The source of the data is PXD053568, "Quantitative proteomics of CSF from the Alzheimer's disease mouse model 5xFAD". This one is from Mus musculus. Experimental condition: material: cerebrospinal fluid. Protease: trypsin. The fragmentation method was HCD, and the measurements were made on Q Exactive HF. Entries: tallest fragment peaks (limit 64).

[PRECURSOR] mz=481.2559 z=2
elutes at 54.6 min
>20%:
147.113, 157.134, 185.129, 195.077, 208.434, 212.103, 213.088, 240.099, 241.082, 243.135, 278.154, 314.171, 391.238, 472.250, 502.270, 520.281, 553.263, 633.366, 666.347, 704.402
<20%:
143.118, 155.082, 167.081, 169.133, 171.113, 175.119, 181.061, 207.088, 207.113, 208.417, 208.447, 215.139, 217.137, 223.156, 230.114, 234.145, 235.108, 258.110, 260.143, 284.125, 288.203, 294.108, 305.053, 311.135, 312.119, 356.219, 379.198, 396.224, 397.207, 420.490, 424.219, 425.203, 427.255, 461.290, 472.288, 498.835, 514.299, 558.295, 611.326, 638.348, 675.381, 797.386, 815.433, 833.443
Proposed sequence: QEALELMK, 0.99
Mods: none
Theoretical neutral mass: 960.4950 Da
Bonds covered: 7 of 7
From protein: Biotinidase (Btd, Q8CIF4)
Protein's organism: Mus musculus
Measured neutral mass: 960.497 Da
Order taken from the database: none
Ion assignments: y1 at 147.11 | internal-AL-CO at 157.13 | internal-AL at 185.13 | internal-LE-CO at 215.14 | a2 at 230.11 | b2-H2O at 240.10 | b2-NH3 at 241.08 | internal-LE at 243.14 | b2 at 258.11 | y2-H2O at 260.14 | y2 at 278.15 | b3-H2O at 311.14 | b3-NH3 at 312.12 | internal-EAL at 314.17 | internal-LEL at 356.22 | y3 at 391.24 | b4-H2O at 424.22 | b4-NH3 at 425.20 | internal-ALEL at 427.26 | prec-H2O 2+ at 472.25 | y4-H2O at 502.27 | y4 at 520.28 | b5-H2O at 553.26 | y5 at 633.37 | b6-H2O at 666.35 | y6 at 704.40 | b7-H2O at 797.39 | y7-H2O at 815.43 | y7 at 833.44